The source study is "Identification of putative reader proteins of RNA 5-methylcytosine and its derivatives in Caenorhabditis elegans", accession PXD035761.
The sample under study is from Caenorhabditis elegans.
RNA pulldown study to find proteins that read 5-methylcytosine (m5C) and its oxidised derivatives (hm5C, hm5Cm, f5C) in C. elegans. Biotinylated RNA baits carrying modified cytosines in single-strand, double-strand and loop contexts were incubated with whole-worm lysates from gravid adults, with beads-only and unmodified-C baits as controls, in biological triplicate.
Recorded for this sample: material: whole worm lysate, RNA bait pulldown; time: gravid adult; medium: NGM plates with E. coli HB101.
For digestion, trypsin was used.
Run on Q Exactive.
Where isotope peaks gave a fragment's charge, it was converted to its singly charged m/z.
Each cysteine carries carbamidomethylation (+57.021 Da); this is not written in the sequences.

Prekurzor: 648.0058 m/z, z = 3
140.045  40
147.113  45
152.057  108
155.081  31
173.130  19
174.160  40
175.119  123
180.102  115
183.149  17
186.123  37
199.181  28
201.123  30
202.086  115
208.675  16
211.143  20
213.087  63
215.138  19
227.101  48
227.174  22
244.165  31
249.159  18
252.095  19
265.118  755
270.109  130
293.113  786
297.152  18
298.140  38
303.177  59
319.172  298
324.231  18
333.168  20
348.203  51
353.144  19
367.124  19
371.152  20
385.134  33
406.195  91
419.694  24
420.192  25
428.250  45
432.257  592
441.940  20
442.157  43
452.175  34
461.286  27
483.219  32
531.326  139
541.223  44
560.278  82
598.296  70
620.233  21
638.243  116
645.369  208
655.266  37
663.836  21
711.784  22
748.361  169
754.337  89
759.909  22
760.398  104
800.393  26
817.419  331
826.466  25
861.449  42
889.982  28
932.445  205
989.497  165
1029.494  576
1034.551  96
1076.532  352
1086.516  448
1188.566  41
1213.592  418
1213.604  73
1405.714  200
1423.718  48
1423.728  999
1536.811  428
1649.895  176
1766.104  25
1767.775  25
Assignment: YEILPLHSQLTSQEQR
Confidence in the match: confident
Formula: C85H136N24O28 | Theoretical neutral mass: 1940.9956 Da | Precursor error: -0.0 ppm | Backbone bonds with an ion: 12 of 15 | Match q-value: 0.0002 | Protein: ATP-dependent RNA helicase A (rha-1, Q22307) | Organism: Caenorhabditis elegans | Observed mass: 1940.996 Da
Identified fragments: 175.119 y1, 183.149 internal-LP-CO, 199.181 internal-IL-CO, 211.143 internal-LP, 215.138 internal-LT, 227.174 internal-IL, 265.118 a2, 293.113 b2, 303.177 y2, 348.203 internal-PLH, 406.195 b3, 461.286 internal-LPLH, 560.278 y4, 598.296 y10-H2O++, 663.836 y11++, 748.361 y6, 759.909 y13-H2O++, 760.398 y13-NH3++, 861.449 y7, 989.497 y8, 1076.532 y9, 1213.592 y10, 1405.714 y12-H2O, 1423.728 y12, 1536.811 y13, 1649.895 y14